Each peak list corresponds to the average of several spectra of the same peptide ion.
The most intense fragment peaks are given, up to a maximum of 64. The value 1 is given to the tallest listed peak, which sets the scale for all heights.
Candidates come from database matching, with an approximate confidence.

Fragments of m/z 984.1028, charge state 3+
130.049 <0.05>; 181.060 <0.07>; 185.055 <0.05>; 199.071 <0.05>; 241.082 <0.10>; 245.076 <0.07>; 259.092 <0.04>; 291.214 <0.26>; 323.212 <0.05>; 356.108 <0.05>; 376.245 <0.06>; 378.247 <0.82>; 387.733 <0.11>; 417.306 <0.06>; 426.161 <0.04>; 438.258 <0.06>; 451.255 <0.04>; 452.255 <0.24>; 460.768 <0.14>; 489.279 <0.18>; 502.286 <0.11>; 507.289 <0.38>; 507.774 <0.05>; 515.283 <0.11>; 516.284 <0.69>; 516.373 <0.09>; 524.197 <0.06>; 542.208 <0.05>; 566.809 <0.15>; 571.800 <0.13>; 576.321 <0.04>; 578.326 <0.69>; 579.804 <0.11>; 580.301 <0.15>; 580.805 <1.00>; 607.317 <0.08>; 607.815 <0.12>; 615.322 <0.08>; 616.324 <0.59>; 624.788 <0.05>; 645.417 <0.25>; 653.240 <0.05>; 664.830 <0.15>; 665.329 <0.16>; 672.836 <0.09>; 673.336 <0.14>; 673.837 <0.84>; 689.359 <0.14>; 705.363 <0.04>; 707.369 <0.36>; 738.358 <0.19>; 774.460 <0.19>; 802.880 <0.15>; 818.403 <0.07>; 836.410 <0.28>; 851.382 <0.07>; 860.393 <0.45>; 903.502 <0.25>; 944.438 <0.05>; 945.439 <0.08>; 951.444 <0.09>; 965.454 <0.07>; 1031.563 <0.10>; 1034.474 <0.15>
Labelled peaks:
241.082	internal EE-H2O
245.076	internal DE
259.092	internal EE
291.214	y(1)
323.212	b(3) 2+
378.247	y(2)
387.733	b(4) 2+
417.306	b(1)
452.255	b(5) 2+
489.279	y(3)-H2O
507.289	y(3)
507.774	b(6)-NH3 2+
516.284	b(6) 2+
516.373	b(2)
571.800	b(7)-H2O 2+
578.326	y(4)
580.805	b(7) 2+
607.317	b(8)-H2O 2+
607.815	b(8)-NH3 2+
616.324	b(8) 2+
624.788	y(10)-H3PO4 2+
645.417	b(3)
664.830	b(9)-H2O 2+
665.329	b(9)-NH3 2+
673.837	b(9) 2+
689.359	y(5)-H2O
707.369	y(5)
738.358	b(10) 2+
774.460	b(4)
802.880	b(11) 2+
818.403	y(6)-H2O
836.410	y(6)
851.382	b(12)-H2O 2+
860.393	b(12) 2+
903.502	b(5)
944.438	b(14)-H3PO4 2+
951.444	prec-H3PO4 3+
965.454	y(7)
1031.563	b(6)
1034.474	y(8)-H3PO4
Call: [iTRAQ4plex]-K[iTRAQ4plex]VEEEQEADEEDVS[Phospho]EEEAESK[iTRAQ4plex]
Confidence: 99%
Backbone bonds with an ion: 19 of 20
Residues the ladder does not order: V13-S14

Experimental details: The origin of the sample is Plasmodium falciparum. Fragmentation type: HCD.